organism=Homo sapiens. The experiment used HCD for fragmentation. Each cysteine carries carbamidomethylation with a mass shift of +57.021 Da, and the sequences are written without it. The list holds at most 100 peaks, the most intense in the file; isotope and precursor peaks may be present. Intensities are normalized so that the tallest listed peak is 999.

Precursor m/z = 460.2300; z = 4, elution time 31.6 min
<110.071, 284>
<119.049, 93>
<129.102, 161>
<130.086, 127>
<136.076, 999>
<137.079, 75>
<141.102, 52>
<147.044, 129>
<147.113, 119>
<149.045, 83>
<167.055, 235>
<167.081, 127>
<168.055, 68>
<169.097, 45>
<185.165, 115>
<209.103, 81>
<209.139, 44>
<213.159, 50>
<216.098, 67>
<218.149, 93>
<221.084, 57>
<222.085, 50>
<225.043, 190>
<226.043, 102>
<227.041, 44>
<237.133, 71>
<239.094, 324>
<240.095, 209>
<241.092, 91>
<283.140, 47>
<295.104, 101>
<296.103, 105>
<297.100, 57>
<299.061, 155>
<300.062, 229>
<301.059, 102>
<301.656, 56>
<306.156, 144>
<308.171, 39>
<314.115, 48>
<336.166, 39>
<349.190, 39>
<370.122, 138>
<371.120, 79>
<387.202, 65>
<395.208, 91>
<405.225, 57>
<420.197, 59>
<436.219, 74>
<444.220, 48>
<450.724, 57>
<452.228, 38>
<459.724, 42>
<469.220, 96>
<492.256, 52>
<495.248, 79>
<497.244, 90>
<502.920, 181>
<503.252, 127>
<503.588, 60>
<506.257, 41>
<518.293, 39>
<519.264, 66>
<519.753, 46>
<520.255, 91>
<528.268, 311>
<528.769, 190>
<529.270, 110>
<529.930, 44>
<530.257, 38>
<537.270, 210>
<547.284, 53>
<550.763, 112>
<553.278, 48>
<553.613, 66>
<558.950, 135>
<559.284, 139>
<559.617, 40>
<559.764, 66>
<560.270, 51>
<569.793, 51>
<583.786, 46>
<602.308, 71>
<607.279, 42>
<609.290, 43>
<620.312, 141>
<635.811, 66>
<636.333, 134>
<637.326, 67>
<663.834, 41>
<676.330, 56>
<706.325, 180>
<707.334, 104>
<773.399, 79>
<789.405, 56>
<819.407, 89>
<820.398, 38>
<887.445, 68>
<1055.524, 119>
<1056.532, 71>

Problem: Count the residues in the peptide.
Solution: Length: 17 residues.

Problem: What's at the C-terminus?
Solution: Lysine, symbol K.

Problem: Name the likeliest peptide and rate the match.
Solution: YPAHVSQPANHVTSMAK
Reliability: 99%

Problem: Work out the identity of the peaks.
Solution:
mz,ion
147.113,y1
218.149,y2
349.190,y3
436.219,y4
537.270,y5
636.333,y6
773.399,y7
387.202,y7²⁺
887.445,y8
444.220,y8²⁺
1055.524,y10
528.268,y10²⁺
635.811,y12²⁺
502.920,y14³⁺
789.405,y15²⁺
558.950,y16³⁺
469.220,b4
497.244,b14³⁺
129.102,y1-H2O
130.086,y1-NH3
519.264,y5-H2O
519.753,y10-NH3²⁺
583.786,y11-NH3²⁺
141.102,PA-CO internal
169.097,PA internal
209.103,AH internal
209.139,HV-CO internal
216.098,SQ internal
237.133,HV internal
283.140,PAN internal
306.156,PAH internal
308.171,AHV internal
405.225,PAHV internal
420.197,PANH internal
452.228,HVSQ internal
492.256,PAHVS internal
620.312,PAHVSQ internal
110.071,immonium H
136.076,immonium Y
137.079,immonium Y M+1
503.252,y14³⁺ M+1
503.588,y14³⁺ M+2
528.769,y10²⁺ M+1
529.270,y10²⁺ M+2
559.284,y16³⁺ M+1
559.617,y16³⁺ M+2
1056.532,y10 M+1

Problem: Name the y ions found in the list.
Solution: y1, y2, y3, y4, y5, y6, y7, y8, y10, y12, y14, y15 and y16.

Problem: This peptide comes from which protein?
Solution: Zinc finger protein 280A (ZNF280A, P59817), residues 82 to 98.